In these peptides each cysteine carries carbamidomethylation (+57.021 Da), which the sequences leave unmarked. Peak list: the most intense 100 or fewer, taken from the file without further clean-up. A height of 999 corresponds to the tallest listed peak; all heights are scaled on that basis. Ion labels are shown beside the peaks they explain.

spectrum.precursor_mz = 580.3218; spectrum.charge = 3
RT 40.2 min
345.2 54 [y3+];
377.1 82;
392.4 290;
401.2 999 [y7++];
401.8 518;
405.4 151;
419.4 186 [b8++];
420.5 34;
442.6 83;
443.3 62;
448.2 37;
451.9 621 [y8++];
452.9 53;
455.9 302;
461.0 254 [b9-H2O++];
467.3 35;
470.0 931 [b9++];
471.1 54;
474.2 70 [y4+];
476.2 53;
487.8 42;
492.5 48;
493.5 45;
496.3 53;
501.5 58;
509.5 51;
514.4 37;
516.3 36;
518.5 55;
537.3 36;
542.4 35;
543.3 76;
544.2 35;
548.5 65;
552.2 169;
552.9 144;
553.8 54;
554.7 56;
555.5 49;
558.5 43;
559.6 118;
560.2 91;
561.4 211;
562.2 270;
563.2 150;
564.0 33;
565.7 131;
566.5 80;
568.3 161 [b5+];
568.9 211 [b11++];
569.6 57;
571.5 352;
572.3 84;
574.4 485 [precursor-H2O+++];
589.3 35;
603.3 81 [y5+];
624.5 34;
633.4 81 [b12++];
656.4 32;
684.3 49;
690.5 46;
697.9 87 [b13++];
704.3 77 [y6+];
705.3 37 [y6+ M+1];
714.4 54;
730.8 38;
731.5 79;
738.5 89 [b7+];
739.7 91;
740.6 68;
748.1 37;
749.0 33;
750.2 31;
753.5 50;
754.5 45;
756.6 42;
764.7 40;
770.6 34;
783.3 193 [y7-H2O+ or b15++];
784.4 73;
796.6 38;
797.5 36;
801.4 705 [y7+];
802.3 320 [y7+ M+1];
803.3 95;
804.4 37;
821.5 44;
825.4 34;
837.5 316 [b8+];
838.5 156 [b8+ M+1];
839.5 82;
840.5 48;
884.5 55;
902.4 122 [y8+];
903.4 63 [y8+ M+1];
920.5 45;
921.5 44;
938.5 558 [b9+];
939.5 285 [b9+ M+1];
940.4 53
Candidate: FLGHLGLVTPTEEGLR
How sure: 0.99
Not ruled out: none
Calculated mass: 1737.9414 Da
Precursor mass error: +1.3 ppm
Cleavages seen: 8 of 15
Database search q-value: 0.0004
Measured neutral mass: 1737.944 Da

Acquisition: Sample conditions: run type: standard; material: synthetic tryptic peptide pool. How were the spectra acquired? On Orbitrap Fusion ETD, using CID. Fragments were measured at unit resolution, so match them within 0.5 m/z. The peptides are synthetic standards.